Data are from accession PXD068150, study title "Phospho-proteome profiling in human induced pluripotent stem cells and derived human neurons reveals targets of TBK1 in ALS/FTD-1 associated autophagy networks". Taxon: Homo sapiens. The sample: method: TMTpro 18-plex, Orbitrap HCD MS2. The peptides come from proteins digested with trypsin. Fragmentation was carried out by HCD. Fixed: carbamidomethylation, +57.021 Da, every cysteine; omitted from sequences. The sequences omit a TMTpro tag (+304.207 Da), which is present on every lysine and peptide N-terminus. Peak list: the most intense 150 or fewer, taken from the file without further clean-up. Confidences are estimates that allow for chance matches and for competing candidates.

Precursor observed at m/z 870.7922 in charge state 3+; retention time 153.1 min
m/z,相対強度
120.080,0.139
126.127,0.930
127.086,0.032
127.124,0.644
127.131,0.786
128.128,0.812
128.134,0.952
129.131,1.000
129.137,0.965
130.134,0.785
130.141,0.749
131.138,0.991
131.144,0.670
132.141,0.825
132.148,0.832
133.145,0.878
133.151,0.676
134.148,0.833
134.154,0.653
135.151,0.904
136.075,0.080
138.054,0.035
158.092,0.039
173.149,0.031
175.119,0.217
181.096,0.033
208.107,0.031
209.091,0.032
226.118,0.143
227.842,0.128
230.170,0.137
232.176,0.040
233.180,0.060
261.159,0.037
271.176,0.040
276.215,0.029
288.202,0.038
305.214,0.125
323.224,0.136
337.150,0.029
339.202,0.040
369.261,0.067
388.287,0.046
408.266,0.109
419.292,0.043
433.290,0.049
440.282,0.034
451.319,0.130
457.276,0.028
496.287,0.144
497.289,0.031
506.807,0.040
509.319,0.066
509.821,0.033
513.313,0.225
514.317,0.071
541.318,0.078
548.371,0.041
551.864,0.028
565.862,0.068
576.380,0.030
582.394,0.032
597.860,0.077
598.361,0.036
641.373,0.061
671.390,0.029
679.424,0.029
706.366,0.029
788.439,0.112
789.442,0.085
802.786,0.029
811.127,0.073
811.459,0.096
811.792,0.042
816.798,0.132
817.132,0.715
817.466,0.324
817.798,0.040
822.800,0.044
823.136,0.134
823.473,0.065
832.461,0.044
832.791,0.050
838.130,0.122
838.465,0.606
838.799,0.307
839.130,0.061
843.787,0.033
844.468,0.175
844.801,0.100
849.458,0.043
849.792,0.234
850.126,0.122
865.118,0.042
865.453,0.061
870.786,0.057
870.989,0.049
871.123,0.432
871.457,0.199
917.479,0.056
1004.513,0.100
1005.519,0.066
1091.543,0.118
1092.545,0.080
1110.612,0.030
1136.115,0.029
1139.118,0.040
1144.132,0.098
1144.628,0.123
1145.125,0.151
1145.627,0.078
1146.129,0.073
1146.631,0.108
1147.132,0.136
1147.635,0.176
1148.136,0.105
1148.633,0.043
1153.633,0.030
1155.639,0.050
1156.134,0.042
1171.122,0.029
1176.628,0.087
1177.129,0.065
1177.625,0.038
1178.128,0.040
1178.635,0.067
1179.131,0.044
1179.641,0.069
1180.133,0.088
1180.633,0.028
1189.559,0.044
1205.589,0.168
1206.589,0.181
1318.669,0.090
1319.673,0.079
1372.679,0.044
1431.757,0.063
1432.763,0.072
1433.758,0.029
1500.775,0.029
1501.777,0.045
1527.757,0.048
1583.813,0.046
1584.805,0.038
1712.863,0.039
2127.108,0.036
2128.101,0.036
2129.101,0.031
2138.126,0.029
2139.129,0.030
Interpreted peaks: imm. F (120.080), reporter ion (126.127), reporter ion (127.124), reporter ion (127.131), reporter ion (128.128), reporter ion (128.134), reporter ion (129.131), reporter ion (129.137), reporter ion (130.134), reporter ion (130.141), reporter ion (131.138), reporter ion (131.144), reporter ion (132.141), reporter ion (132.148), reporter ion (133.145), reporter ion (133.151), reporter ion (134.148), reporter ion (134.154), reporter ion (135.151), y_1-17 (158.092), y_1 (175.119), y_2-17 (271.176), y_2 (288.202), tag ion (305.214), internal PQI (339.202), b_1^2 (369.261), b_2^2 (433.290), y_4-17 (496.287), y_4-17 13C (497.289), b_3^2 (506.807), y_4 (513.313), y_4 13C (514.317), b_4-98^2 (541.318), b_5-98^2 (597.860), b_5-98^2 13C (598.361), y_5 (641.373), y_6 (788.439), y_6 13C (789.442), p-98^3 (838.130), p-64^3 (849.458), p-17^3 (865.118), p-17^3 13C (865.453), p^3 (870.786), y_7 (917.479), y_8 (1004.513), y_8 13C (1005.519), y_9 (1091.543), y_9 13C (1092.545), y_10 (1205.589), y_10 13C (1206.589), y_11 (1318.669), y_11 13C (1319.673), y_12 (1431.757), y_12 13C (1432.763), y_12 13C2 (1433.758), y_13-98 (1500.775), y_13-98 13C (1501.777)
Matches:
1. KQM[Oxidation]S[Phospho]LLNSSEFQPQIR | 99%
Calculated monoisotopic mass: 2609.3534 Da
Protein match: C2 domain-containing protein 3 (C2CD3, Q4AC94)
Species: Homo sapiens
Order not fixed by the main ion series: P13-Q14